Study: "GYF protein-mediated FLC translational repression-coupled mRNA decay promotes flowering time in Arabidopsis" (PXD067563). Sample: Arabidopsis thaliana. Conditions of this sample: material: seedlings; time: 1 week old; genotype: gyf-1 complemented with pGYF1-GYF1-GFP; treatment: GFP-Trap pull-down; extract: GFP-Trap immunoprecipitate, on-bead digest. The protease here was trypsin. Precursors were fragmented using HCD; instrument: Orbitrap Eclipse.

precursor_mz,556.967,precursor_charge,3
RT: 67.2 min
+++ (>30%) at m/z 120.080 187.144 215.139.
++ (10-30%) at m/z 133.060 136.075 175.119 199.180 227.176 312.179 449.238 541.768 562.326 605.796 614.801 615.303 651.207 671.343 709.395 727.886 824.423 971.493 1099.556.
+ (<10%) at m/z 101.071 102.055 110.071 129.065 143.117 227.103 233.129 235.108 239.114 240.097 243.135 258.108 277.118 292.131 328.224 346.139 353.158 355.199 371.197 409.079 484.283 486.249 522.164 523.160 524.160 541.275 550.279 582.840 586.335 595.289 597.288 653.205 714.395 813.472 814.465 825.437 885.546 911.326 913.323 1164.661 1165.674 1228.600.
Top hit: TLLLEQFDFLHHR
Match confidence: confident
Lower-ranked matches: none close
Modified residues: none
Theoretical neutral mass: 1667.8784 Da
Backbone bonds with an ion: 11 of 12
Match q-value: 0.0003
Precursor neutral mass: 1667.879 Da
Annotation: 101.071 (imm Q), 102.055 (imm E), 110.071 (imm H), 120.080 (imm F), 175.119 (y1), 187.144 (a2), 199.180 (internal LL-CO), 215.139 (b2), 227.176 (internal LL), 240.097 (internal EQ-H2O), 243.135 (internal LE), 258.108 (internal EQ), 312.179 (y2), 328.224 (b3), 355.199 (y5 2+), 371.197 (internal LEQ), 449.238 (y3), 484.283 (internal LLEQ), 486.249 (y7 2+), 541.275 (y8-H2O 2+), 541.768 (y8-NH3 2+), 550.279 (y8 2+), 562.326 (y4), 605.796 (y9-H2O 2+), 614.801 (y9 2+), 615.303 (y9 2+ iso1), 671.343 (y10 2+), 709.395 (y5), 727.886 (y11 2+), 824.423 (y6), 971.493 (y7), 1099.556 (y8), 1228.600 (y9)